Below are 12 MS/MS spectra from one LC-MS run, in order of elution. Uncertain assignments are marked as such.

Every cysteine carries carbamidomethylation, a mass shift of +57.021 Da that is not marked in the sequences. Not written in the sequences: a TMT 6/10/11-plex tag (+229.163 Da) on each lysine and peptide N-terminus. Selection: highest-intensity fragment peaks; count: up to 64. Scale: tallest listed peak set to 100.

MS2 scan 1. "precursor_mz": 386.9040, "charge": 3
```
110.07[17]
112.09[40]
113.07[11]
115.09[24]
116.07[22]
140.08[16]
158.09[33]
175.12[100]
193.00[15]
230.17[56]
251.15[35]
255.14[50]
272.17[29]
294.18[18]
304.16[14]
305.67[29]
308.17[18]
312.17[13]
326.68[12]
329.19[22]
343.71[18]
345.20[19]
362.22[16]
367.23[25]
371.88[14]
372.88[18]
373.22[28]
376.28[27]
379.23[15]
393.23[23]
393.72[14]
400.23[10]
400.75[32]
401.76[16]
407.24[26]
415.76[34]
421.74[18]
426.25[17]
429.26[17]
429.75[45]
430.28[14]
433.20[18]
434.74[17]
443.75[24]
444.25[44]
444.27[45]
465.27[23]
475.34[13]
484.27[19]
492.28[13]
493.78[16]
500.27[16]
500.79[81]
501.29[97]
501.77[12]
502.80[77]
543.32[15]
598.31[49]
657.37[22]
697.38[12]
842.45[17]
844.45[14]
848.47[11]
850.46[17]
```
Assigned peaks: [(112.09, "immonium R-NH3"), (158.09, "y1-NH3"), (175.12, "y1"), (230.17, "intact tag"), (255.14, "y2-NH3"), (272.17, "y2"), (312.17, "y3-NH3"), (329.19, "y3"), (400.75, "y6++"), (415.76, "b4++"), (444.27, "b5++")]
Top hit: EGGKGPR
Match probability: 0.95
PTMs: only the fixed ones
Probably co-isolated: DRNVATPR, charge 3, m/z 386.56; its peaks: y3 373.22, y4 444.25, y5 543.32, y6 657.37

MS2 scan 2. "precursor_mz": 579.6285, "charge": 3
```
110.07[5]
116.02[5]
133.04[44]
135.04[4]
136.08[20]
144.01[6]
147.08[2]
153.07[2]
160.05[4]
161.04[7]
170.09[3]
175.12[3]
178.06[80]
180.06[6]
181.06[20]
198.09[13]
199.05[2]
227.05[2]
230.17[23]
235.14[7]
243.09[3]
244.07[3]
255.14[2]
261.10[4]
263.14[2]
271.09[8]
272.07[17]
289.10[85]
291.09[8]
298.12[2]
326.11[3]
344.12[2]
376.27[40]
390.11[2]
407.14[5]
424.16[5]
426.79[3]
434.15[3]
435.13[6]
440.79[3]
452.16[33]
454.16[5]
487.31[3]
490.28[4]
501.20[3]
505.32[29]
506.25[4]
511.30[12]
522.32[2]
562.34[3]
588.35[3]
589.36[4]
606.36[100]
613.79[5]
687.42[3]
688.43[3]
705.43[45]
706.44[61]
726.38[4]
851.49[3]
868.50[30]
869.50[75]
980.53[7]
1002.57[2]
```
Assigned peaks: [(110.07, "immonium H"), (175.12, "y1"), (230.17, "intact tag"), (255.14, "y2-NH3"), (506.25, "y9++"), (511.30, "y5"), (613.79, "b8++"), (726.38, "b4")]
Top hit: MLHDNRDDPAAPR
Match probability: 0.90
PTMs: only the fixed ones

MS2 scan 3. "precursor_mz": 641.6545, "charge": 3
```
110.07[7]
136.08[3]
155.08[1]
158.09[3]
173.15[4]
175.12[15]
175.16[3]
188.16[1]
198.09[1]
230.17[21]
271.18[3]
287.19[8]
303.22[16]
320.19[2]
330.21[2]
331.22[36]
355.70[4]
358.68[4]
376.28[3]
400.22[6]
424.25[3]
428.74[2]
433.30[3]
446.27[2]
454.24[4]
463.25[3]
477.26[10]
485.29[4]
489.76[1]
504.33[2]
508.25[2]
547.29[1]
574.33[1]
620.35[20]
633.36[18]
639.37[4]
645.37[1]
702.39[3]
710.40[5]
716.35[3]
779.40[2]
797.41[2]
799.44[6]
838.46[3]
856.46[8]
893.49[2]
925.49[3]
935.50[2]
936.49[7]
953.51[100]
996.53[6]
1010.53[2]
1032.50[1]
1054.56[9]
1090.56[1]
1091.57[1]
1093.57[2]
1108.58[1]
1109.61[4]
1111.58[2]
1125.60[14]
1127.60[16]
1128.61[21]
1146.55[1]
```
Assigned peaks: [(110.07, "immonium H"), (136.08, "immonium Y"), (230.17, "intact tag"), (287.19, "b1"), (358.68, "b4++"), (376.28, "y1"), (424.25, "b2"), (433.30, "y2"), (504.33, "y3"), (716.35, "b4"), (797.41, "b5-H2O")]
Top hit: GHYEVTGSDDEAGK
Match probability: 0.90
PTMs: only the fixed ones
Probably co-isolated: TPGPGAQSALR, charge 2, m/z 642.37; its peaks: y1 175.12, y4 446.27, b3 485.29, y5 574.33, b5 639.37, y6 645.37, y7 702.39, b6 710.40, y8 799.44, b7 838.46, y9 856.46, b8 925.49, y10 953.51, b9 996.53, b10 1109.61

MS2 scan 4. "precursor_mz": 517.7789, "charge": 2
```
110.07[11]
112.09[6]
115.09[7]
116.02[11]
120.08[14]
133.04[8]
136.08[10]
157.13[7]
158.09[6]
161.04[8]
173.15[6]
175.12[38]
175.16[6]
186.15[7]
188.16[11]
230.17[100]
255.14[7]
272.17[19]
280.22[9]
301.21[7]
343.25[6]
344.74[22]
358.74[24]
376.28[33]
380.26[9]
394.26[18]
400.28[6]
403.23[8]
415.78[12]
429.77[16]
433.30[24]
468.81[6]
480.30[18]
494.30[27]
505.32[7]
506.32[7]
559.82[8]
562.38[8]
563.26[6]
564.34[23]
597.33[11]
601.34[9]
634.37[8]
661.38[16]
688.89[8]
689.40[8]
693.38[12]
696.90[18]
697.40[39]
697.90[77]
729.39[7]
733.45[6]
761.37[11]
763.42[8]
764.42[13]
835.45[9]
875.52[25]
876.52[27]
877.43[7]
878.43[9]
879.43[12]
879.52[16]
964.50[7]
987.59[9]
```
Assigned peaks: [(112.09, "immonium R-NH3"), (158.09, "y1-NH3"), (175.12, "y1"), (230.17, "intact tag"), (343.25, "b1"), (563.26, "y5"), (729.39, "b5")]
Top hit: LEAEGMR
Match probability: 0.75

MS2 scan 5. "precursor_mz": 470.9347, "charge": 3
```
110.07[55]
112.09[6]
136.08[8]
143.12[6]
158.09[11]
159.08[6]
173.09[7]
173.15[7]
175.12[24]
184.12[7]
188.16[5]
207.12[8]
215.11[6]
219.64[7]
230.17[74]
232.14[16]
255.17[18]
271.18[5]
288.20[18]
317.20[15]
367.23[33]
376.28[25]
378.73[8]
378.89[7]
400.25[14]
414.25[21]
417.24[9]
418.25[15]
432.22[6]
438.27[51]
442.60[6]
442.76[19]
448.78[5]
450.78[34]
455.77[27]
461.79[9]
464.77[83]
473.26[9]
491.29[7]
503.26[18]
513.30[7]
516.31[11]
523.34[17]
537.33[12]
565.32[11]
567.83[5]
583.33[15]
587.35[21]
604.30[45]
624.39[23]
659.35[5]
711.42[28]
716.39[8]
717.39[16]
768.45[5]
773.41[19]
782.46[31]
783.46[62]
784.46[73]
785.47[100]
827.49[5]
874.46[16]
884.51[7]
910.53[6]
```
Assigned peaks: [(110.07, "immonium H"), (112.09, "immonium R-NH3"), (158.09, "y1-NH3"), (175.12, "y1"), (184.12, "b1++"), (219.64, "b2++"), (230.17, "intact tag"), (271.18, "y2-NH3"), (288.20, "y2"), (367.23, "b1"), (417.24, "y3"), (438.27, "b2"), (516.31, "y4"), (537.33, "b3"), (587.35, "y5"), (716.39, "y6"), (773.41, "y7"), (874.46, "y8")]
Top hit: HAVTGEAVELR
Match probability: 0.99
PTMs: only the fixed ones

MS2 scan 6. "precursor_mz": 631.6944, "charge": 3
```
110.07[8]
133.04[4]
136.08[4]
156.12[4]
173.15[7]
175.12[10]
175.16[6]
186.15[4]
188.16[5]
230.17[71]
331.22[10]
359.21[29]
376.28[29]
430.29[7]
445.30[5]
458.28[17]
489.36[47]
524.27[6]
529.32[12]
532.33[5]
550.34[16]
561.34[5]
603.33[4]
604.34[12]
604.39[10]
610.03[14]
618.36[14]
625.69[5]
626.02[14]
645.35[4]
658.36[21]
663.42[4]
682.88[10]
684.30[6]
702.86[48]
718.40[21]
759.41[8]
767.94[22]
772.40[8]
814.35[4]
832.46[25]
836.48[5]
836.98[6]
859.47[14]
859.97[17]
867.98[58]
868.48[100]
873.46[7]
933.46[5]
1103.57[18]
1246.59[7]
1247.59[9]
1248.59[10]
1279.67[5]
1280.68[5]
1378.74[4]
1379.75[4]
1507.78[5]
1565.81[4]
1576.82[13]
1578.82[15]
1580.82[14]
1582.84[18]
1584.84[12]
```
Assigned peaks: [(133.04, "immonium C(cam)"), (230.17, "intact tag"), (331.22, "a1"), (359.21, "b1"), (376.28, "y1"), (430.29, "a2"), (458.28, "b2"), (489.36, "y2"), (529.32, "b3"), (561.34, "y5++"), (604.39, "y3"), (618.36, "y6++"), (625.69, "p-H2O+++"), (626.02, "p-NH3+++"), (645.35, "b7++"), (658.36, "b4"), (682.88, "y7++"), (702.86, "b8++"), (718.40, "y8++"), (759.41, "b9++"), (767.94, "y9++"), (772.40, "b5")]
Top hit: EVAENCKDIK
Match probability: 0.99
PTMs: only the fixed ones

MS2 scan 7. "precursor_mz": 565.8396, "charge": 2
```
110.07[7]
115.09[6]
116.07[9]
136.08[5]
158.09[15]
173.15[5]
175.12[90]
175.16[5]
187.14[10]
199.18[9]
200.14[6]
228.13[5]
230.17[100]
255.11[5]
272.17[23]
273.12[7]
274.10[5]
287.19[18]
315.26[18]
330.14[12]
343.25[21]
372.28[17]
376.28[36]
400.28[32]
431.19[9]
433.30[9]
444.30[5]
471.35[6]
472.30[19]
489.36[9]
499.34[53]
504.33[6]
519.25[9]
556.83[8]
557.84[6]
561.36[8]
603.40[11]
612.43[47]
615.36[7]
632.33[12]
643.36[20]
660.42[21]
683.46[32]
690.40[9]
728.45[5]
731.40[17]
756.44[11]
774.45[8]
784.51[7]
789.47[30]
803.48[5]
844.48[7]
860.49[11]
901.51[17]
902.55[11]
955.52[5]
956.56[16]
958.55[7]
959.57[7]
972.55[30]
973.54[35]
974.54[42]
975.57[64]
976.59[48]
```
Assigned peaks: [(158.09, "y1-NH3"), (175.12, "y1"), (230.17, "intact tag"), (273.12, "y2-NH3"), (274.10, "internal TGD"), (287.19, "b1"), (330.14, "y3-NH3"), (372.28, "a2"), (400.28, "b2"), (431.19, "y4-NH3"), (471.35, "a3"), (499.34, "b3"), (519.25, "y5"), (556.83, "p-H2O++"), (612.43, "b4"), (632.33, "y6"), (683.46, "b5"), (731.40, "y7"), (784.51, "b6"), (844.48, "y8"), (956.56, "b8")]
Top hit: GIVIATGDR
Match probability: 0.99
PTMs: only the fixed ones

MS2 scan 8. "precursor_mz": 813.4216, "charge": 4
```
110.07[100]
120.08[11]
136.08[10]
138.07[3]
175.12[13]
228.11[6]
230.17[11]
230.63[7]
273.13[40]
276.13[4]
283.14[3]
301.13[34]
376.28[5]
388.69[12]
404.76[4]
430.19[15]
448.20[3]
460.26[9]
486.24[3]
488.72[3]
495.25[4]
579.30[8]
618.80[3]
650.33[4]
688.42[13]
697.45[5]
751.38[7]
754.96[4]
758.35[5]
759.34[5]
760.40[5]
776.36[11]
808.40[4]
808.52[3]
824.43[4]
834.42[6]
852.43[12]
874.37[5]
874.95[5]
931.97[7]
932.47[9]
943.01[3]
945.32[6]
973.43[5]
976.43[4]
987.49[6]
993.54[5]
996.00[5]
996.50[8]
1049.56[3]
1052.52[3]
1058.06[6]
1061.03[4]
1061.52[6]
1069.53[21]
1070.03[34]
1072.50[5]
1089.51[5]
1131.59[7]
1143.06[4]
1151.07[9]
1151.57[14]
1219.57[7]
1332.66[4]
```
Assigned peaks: [(110.07, "immonium H"), (120.08, "immonium F"), (136.08, "immonium Y"), (175.12, "y1"), (230.17, "intact tag"), (404.76, "y4++"), (486.24, "b7-H2O++"), (495.25, "b7++"), (579.30, "b3"), (650.33, "b4"), (697.45, "y7++"), (751.38, "b5"), (754.96, "y8++"), (808.52, "y4"), (824.43, "a6"), (834.42, "b6-H2O"), (852.43, "b6"), (943.01, "y11++"), (993.54, "y12++"), (1058.06, "y13++"), (1131.59, "y14++")]
Top hit: AYDATTHFETTCDDIKDIYKR
Match probability: 0.99
PTMs: only the fixed ones

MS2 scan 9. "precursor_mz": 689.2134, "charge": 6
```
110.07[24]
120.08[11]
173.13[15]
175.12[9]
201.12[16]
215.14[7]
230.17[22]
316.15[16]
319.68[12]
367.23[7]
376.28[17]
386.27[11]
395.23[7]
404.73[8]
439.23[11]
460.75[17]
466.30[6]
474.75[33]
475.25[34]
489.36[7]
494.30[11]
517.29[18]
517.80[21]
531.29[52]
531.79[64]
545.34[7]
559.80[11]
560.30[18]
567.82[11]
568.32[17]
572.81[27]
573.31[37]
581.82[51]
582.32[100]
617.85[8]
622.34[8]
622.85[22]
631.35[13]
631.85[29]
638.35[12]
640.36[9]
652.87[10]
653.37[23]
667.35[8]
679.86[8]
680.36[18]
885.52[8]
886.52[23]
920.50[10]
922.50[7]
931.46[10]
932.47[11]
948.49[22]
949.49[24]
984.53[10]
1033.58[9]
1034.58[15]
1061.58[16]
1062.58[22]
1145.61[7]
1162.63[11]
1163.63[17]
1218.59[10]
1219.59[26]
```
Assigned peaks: [(110.07, "immonium H"), (175.12, "y1"), (230.17, "intact tag"), (319.68, "b4++"), (367.23, "b1"), (404.73, "b6++"), (466.30, "b2"), (545.34, "y5"), (638.35, "b4"), (922.50, "b7"), (984.53, "y18++")]
Top hit: HVGDLGNVTAGKDGVANVSIEDRVISLSGEHSIIGR
Match probability: 0.60

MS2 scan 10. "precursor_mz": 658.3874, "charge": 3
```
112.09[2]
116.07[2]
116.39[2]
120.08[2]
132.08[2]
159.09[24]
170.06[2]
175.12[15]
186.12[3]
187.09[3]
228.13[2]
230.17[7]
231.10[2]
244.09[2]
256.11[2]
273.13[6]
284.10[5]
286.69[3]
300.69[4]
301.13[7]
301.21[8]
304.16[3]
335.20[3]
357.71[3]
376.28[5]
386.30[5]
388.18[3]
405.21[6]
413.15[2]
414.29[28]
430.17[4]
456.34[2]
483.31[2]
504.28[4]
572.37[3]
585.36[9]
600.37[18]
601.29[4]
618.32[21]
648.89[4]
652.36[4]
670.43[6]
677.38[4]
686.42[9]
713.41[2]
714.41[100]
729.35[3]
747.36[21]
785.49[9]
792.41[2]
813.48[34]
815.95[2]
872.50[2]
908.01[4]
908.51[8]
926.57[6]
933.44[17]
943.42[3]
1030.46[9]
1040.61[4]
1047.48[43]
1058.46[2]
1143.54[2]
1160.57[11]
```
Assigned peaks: [(112.09, "immonium R-NH3"), (159.09, "immonium W"), (230.17, "intact tag"), (376.28, "y1"), (456.34, "b2"), (648.89, "b9++"), (652.36, "y8++"), (670.43, "b4"), (677.38, "y3"), (792.41, "y4"), (815.95, "y11++")]
Top hit: ILVDLERLDWDK
Match probability: 0.90
PTMs: only the fixed ones
Probably co-isolated: AIWNVINWENVTER, charge 3, m/z 658.35; its peaks: y1 175.12, y2 304.16, y3 405.21, b2 414.29, y4 504.28, b3 600.37, y5 618.32, b4 714.41, y6 747.36, b5 813.48, b6 926.57, y7 933.44, b7 1040.61, y8 1047.48, y9 1160.57

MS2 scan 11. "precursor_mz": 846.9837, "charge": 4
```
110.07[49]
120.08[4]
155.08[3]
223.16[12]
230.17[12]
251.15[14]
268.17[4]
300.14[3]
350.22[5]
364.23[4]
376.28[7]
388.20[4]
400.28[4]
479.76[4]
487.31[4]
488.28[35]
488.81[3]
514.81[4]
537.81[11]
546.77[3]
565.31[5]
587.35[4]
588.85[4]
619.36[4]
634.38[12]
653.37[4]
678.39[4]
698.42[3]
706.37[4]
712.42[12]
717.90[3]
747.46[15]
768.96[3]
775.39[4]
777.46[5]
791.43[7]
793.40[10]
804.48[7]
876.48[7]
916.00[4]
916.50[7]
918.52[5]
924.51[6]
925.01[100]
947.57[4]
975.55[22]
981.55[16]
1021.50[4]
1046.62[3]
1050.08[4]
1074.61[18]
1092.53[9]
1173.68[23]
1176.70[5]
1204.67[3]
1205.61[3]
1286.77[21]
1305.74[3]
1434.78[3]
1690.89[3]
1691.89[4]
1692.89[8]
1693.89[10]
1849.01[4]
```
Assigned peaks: [(110.07, "immonium H"), (120.08, "immonium F"), (155.08, "internal PG"), (223.16, "internal IH-CO"), (230.17, "intact tag"), (251.15, "internal IH"), (268.17, "internal LPG"), (350.22, "internal VIH"), (364.23, "internal IHL"), (376.28, "y1"), (400.28, "b2"), (487.31, "b3"), (488.81, "y4++"), (588.85, "y6++"), (619.36, "y3"), (634.38, "b4"), (653.37, "y7++"), (712.42, "b12++"), (717.90, "y8++"), (747.46, "b5"), (768.96, "b13++"), (791.43, "y9++"), (804.48, "b6"), (876.48, "y11++"), (916.00, "y12-H2O++"), (916.50, "y12-NH3++"), (918.52, "b7"), (925.01, "y12++"), (975.55, "b8"), (981.55, "y13++"), (1046.62, "a9"), (1050.08, "y14++"), (1074.61, "b9"), (1173.68, "b10"), (1176.70, "y6"), (1286.77, "b11"), (1305.74, "y7"), (1434.78, "y8"), (1849.01, "y12")]
Top hit: AVSFIGNGVVIHLPGLFEEAEKNEK
Match probability: 0.99
PTMs: only the fixed ones
Probably co-isolated: QGQYSPMAIEEQVAVIYAGVR, charge 3, m/z 846.78; its peaks: y5 565.31, y6 678.39, b4 706.37, y7 777.46, b5 793.40, y9 947.57, b7 1021.50, b8 1092.53, y11 1204.67

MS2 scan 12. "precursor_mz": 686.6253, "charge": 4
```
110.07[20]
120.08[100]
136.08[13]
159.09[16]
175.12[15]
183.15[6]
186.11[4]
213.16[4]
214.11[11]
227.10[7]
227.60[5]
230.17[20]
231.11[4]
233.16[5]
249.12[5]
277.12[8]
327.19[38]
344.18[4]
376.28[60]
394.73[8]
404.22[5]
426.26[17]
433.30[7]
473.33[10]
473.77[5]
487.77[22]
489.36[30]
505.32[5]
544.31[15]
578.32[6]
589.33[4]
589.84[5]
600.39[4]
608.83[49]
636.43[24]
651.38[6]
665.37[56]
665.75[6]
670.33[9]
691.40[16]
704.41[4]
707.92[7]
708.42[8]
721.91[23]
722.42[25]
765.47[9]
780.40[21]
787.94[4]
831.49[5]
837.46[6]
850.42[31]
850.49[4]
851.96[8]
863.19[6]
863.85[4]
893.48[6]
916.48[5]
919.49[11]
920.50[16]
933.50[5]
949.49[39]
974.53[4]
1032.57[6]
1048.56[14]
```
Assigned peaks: [(110.07, "immonium H"), (120.08, "immonium F"), (230.17, "intact tag"), (249.12, "internal EF-CO"), (277.12, "internal EF"), (376.28, "y1"), (487.77, "b6++"), (489.36, "y2"), (544.31, "b7++"), (608.83, "b8++"), (636.43, "y3"), (665.37, "b9++"), (708.42, "b4"), (721.91, "b10++"), (722.42, "b10++ 13C"), (765.47, "y4"), (837.46, "b5"), (851.96, "b12++"), (916.48, "b13++"), (974.53, "b6")]
Top hit: VLHEEHIELLMEEFEFLK
Match probability: 0.99
PTMs: only the fixed ones

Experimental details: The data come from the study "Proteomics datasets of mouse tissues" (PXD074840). The sample under study is from Mus musculus. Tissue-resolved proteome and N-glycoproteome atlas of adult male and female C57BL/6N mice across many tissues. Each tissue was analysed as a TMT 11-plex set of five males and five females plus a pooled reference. Cleavage enzyme: trypsin. Fragmentation was carried out by HCD, with Orbitrap Exploris 240 as the instrument.